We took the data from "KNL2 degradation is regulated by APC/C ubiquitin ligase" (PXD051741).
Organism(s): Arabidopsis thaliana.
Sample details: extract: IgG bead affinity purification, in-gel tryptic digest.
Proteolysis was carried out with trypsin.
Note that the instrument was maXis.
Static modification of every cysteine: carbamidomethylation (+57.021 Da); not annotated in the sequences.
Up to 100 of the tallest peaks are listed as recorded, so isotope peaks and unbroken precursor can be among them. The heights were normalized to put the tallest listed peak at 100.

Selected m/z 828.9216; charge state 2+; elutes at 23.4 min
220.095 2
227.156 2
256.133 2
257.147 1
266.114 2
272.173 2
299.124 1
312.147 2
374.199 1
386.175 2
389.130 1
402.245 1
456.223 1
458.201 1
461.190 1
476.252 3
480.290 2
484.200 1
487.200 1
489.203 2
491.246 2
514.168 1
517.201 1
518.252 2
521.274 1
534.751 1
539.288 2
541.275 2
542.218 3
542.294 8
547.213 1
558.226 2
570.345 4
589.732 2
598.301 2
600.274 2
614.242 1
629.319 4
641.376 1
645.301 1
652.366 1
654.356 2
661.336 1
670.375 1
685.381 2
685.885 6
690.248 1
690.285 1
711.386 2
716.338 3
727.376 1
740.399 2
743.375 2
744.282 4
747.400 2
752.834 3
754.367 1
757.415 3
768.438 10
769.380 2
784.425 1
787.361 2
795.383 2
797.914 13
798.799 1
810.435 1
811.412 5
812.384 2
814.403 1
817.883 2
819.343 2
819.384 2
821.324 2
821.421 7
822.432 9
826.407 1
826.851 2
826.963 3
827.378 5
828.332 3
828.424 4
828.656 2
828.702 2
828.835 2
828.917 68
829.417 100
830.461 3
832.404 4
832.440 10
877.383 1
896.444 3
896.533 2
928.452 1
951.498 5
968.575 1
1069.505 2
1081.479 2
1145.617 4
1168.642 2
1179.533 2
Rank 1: MEEVNSAKPTPALNR
Confidence: highly likely
Neutral mass: 1655.829 Da
Order not shown by the fragments: M1-V4, N5-S6, P9-T10, P11-A12, L13-R15
Fragment assignments:
768.438	y7
570.345	y5
744.282	b7-NH3
896.533	y8
654.356	y6-NH3
1168.642	y11
489.203	b4
1069.505	b10-H2O
690.285	b6
402.245	y3